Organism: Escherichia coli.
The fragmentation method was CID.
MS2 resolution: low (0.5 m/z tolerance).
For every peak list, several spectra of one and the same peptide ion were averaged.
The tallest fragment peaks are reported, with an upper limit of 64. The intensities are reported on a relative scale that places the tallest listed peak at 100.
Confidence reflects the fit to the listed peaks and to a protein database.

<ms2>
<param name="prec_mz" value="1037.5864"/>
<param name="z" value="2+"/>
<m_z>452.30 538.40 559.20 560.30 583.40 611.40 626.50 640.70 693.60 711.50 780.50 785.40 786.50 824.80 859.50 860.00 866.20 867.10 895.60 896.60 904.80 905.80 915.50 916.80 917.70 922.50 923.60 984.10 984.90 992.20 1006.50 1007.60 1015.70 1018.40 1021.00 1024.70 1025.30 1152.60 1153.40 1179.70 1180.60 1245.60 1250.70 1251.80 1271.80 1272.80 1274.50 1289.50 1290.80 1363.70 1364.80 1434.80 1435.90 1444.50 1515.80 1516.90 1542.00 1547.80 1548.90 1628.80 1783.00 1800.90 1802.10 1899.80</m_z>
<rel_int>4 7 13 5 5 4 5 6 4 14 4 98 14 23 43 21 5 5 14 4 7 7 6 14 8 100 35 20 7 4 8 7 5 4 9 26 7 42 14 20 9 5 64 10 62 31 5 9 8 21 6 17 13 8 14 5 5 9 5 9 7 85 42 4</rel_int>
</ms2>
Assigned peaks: 559.20 y5; 785.40 y7 +PE; 922.50 y8 +H; 1179.70 y10 +EK; 1250.70 y11 +A; 1363.70 y12 +I; 1434.80 y13 +A; 1547.80 y14 +L; 859.50 y16++ +GL; 711.50 b7; 824.80 b8 +I; 895.60 b9 +A; 1024.70 b10 +E; 1152.60 b11 +K; 1289.50 b12 +H; 1515.80 b14 +PE; 1628.80 b15 +I; 1800.90 b17 +GD; 693.60 b7-H2O; 1006.50 b10-H2O; 1271.80 b12-H2O; 1783.00 b17-H2O; 560.30 y5 isotope; 786.50 y7 isotope; 896.60 b9 isotope; 923.60 y8 isotope; 1153.40 b11 isotope; 1180.60 y10 isotope; 1251.80 y11 isotope; 1272.80 b12-H2O isotope; 1364.80 y12 isotope; 1435.90 y13 isotope; 1516.90 b14 isotope; 1548.90 y14 isotope; 1802.10 b17 isotope
First choice: LKDGLLAIAEKHPEIGDVR (prob. 99%)
Calculated monoisotopic mass: 2073.1582 Da
Bonds covered: 12 of 18
Taxon: Escherichia coli